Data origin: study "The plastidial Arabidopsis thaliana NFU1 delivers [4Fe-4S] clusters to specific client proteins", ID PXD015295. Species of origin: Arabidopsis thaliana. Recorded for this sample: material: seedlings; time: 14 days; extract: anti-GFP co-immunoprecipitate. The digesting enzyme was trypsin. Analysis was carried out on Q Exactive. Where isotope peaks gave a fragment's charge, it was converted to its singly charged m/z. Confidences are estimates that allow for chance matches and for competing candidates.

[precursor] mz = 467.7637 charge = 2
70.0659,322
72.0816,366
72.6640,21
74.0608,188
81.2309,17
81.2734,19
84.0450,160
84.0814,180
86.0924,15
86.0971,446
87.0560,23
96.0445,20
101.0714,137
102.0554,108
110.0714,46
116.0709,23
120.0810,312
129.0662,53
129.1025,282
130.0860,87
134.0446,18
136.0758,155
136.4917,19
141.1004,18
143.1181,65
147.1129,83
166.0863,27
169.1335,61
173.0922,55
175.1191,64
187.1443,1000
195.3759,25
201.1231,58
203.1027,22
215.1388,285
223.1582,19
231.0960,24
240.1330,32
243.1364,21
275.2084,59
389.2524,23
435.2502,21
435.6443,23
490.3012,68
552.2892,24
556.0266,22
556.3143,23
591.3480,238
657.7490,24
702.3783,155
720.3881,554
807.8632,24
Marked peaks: a1 74.0608, imm. E-H2O 84.0450, imm. L/I 86.0971, imm. E 102.0554, y1 175.1191, a2 187.1443, int. TT 203.1027, b2 215.1388, int. ET 231.0960, int. LE 243.1364, y3 389.2524, y4 490.3012, y5 591.3480, y6-H2O 702.3783, y6 720.3881
Suggested sequence: TLETTLTR
Confidence: 0.99
Calculated monoisotopic mass: 933.5131 Da; Mass error: -0.3 ppm; Share of listed intensity explained: 55%; Cleavages seen: 5 of 7; Precursor neutral mass: 933.513 Da; Specificity: one end was not made by the enzyme; Order not shown by the fragments: T1-L2, L6-T7